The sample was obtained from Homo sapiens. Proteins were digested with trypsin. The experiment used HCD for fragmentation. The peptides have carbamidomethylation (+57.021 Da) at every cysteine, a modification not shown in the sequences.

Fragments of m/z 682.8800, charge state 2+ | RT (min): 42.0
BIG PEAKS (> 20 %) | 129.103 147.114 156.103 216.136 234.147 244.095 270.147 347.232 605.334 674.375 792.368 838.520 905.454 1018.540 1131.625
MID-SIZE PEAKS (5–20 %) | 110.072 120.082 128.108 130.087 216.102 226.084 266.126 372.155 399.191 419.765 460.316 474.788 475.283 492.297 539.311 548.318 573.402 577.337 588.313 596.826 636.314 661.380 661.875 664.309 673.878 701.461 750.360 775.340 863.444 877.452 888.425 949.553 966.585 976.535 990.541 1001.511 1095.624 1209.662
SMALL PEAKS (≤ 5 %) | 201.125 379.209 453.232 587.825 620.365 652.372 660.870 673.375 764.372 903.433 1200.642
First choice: (+42.01)-LNEQHQLILSK, probability 99%
Modifications: acetylation on the N-terminus
Theoretical neutral mass: 1363.7460 Da
Precursor mass error: -0.4 ppm
Source protein: Stromal membrane-associated protein 1 (SMAP1, Q8IYB5)
Stretches of unproven order: none
Assignments:
y2: 234.147
b7: 905.454
y3: 347.232
b8: 1018.540
b6: 792.368
y7: 838.520
y1: 147.114
y1-18: 129.103
p-17^2: 674.375
y10^2: 605.334
internal NE: 244.095
b9: 1131.625
b2: 270.147
y2-18: 216.136
b1: 156.103
y1-17: 130.087
y6: 701.461
y4: 460.316
b5: 664.309
a1: 128.108
y5: 573.402
b3: 399.191
y8: 966.585
p-18^2: 673.878
y9: 1095.624
y9-18^2: 539.311
internal HQLI: 492.297
b8-17: 1001.511
y8-17: 949.553
internal NE-18: 226.084
y10-17^2: 596.826
y10: 1209.662
a5: 636.314
y8-18^2: 474.788
internal QH: 266.126
b7-17: 888.425
y8-17^2: 475.283
immonium H: 110.072
y9^2: 548.318
internal NEQ: 372.155
y7^2: 419.765
b6-17: 775.340
internal NE-28: 216.102
a8: 990.541
b10-18: 1200.642
a6: 764.372
internal LS: 201.125
b7^2: 453.232
internal HQL: 379.209